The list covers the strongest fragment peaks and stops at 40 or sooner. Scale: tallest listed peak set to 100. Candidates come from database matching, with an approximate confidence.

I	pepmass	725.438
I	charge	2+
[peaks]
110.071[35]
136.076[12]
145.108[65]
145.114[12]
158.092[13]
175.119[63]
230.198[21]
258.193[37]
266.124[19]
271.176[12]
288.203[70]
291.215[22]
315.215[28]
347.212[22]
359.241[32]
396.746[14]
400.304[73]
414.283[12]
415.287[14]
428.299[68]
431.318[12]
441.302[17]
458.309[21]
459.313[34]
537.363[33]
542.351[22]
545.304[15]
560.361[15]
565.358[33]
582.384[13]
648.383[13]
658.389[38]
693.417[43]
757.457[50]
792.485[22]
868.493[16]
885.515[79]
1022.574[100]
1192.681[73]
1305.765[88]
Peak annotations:
175.12,y1
288.20,y2
545.30,y4
658.39,y5
757.46,y6
885.52,y7
1022.57,y8
1192.68,y10
258.19,b1
315.22,b2
428.30,b3
565.36,b4
693.42,b5
347.21,b5++
792.49,b6
396.75,b6++
158.09,y1-NH3
271.18,y2-NH3
868.49,y7-NH3
230.20,a1
400.30,a3
537.36,a4
266.12,HQ internal
110.07,H immonium
145.11,whole tag
Candidate: (itraq4)-LGLHQVLQELR - near certain
PTMs: an iTRAQ 4-plex tag on the N-terminus
Calculated monoisotopic mass: 1448.8585 Da
Share of listed intensity explained: 75%
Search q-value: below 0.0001
From protein: Protein diaphanous homolog 1 (Diaph1, O08808)
Residues: 332-342
Protein's organism: Mus musculus
Neutral mass: 1448.861 Da

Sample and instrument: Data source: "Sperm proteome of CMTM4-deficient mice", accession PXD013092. This one is from Mus musculus. Sample details: material: sperm; itraq mix: Cmtm4 knockout and wild type. Digest: trypsin. Spectra from Q Exactive.